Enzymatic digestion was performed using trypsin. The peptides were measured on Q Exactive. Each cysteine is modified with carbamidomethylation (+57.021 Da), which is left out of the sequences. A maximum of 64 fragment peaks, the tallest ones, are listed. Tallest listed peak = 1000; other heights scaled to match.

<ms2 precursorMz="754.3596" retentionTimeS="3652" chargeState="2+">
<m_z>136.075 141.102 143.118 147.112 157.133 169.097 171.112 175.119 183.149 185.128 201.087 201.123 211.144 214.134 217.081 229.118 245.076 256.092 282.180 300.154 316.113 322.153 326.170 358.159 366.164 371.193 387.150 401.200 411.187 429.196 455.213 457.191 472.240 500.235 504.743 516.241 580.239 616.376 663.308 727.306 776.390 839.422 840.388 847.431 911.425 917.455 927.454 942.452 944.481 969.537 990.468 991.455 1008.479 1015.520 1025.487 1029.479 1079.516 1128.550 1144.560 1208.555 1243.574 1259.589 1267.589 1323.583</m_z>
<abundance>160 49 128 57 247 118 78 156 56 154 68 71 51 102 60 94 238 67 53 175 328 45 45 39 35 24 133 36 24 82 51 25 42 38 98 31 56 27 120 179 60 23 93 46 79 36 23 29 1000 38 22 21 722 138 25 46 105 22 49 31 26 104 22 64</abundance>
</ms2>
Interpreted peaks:
157.133: a2
175.119: y1
185.128: b2
282.180: internal PAI
300.154: b3
316.113: internal DEA
322.153: y2
358.159: internal LDE
401.200: a4
411.187: b4-H2O
429.196: b4
472.240: a5
500.235: b5
504.743: y8++
516.241: y4-CH4SO
580.239: y4
663.308: y5-CH4SO
727.306: y5
776.390: y6-CH4SO
840.388: y6
847.431: y7-CH4SO
911.425: y7
944.481: y8-CH4SO
990.468: y8-H2O
991.455: y8-NH3
1008.479: y8
1015.520: y9-CH4SO
1079.516: y9
1144.560: y10-CH4SO
1208.555: y10
1259.589: y11-CH4SO
1323.583: y11
Peptide: ALDEAPAIFQ(+0.98)EM(+15.99)R
Est. probability: 0.98
Mods: deamidation on Q10 and oxidation on M12; Theoretical neutral mass: 1506.7024 Da